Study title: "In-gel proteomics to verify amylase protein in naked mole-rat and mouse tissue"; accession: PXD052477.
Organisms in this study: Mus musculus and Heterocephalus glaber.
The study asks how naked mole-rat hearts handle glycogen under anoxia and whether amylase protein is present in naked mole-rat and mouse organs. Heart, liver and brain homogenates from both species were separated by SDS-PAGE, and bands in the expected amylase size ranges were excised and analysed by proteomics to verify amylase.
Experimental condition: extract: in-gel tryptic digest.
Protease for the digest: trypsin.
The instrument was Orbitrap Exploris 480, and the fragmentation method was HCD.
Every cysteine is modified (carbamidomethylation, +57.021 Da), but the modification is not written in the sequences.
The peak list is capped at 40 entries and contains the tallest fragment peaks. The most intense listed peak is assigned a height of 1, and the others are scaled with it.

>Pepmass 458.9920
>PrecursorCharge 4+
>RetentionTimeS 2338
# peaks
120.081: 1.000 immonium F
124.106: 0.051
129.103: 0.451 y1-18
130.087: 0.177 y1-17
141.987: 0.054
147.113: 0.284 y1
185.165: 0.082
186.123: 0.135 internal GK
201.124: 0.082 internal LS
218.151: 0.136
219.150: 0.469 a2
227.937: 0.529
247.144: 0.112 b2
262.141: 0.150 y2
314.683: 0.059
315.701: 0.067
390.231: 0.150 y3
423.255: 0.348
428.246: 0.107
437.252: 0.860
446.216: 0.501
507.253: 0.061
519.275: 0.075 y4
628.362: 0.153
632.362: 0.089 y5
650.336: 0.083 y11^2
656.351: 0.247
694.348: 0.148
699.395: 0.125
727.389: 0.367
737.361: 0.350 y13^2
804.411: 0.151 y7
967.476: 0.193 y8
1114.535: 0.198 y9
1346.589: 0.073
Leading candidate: FVLSSGKFYGDLEKDK, probability 99%
PTMs: none
Formula: C85H129N19O26
Theoretical neutral mass: 1831.9356 Da
Cleavages seen: 11 of 15
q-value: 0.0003
Protein's organism: Mus musculus